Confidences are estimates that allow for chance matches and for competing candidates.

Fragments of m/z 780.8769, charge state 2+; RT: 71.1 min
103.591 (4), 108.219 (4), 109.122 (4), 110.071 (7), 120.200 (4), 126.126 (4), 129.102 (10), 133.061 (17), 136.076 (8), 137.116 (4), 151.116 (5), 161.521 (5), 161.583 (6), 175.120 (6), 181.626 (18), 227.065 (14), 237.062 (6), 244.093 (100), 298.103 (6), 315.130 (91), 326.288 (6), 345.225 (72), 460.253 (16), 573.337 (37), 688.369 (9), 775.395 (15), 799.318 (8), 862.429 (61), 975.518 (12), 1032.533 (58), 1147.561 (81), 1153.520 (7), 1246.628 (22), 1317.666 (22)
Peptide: DQAVDGLSSDLN(+0.98)GIR - 0.99
Mods: deamidation on N12 | Molecular formula: C63H105N19O27 | Monoisotopic mass: 1559.7427 Da | Matched intensity: 83% | Bonds covered: 12 of 14 | Precursor neutral mass: 1559.739 Da
Ions assigned: 175.12 = y1, 227.07 = b2-NH3, 244.09 = b2, 298.10 = b3-NH3, 315.13 = b3, 345.23 = y3, 460.25 = y4, 573.34 = y5, 688.37 = y6, 775.40 = y7, 862.43 = y8, 975.52 = y9, 1032.53 = y10, 1147.56 = y11, 1246.63 = y12, 1317.67 = y13

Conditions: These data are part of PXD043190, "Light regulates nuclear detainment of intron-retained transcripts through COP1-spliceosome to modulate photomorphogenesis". The material is from Arabidopsis thaliana. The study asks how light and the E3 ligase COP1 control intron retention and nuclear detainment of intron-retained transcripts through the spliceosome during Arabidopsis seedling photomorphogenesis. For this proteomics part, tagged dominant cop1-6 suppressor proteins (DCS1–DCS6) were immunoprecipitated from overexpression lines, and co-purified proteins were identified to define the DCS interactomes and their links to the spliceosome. Digestion of the proteins employed trypsin. Run on Orbitrap Fusion, fragmented with HCD.